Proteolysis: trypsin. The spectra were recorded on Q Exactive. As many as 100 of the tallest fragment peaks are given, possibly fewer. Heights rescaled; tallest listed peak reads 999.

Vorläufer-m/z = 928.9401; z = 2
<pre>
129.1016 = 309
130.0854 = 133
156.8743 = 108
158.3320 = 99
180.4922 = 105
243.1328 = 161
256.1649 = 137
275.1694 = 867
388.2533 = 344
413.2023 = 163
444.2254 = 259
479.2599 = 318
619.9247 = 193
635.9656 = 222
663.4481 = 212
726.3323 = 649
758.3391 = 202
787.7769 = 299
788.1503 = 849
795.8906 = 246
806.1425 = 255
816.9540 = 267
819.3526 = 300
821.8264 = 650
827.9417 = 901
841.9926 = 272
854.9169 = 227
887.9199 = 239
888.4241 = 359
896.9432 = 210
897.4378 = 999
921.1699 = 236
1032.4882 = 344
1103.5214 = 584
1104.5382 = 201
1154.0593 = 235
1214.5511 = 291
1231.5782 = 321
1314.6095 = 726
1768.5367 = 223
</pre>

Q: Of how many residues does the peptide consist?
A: Its length is 17 residues.

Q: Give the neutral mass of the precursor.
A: 1855.866 Da, which is the difference m/z − 1.00728 multiplied by 2.

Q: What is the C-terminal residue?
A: The residue is lysine (K).

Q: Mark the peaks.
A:
- y1-H2O, 129.1016
- y1-NH3, 130.0854
- b2, 243.1328
- y3, 275.1694
- y4, 388.2533
- b4, 479.2599
- y14²⁺, 758.3391
- precursor-CH4SO²⁺, 896.9432
- y10, 1032.4882
- y11, 1103.5214
- y12-NH3, 1214.5511
- y12, 1231.5782
- y13-CH4SO, 1314.6095

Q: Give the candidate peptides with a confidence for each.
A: EIVHM(+15.99)QAGQC(+57.02)GNQIGAK [99%]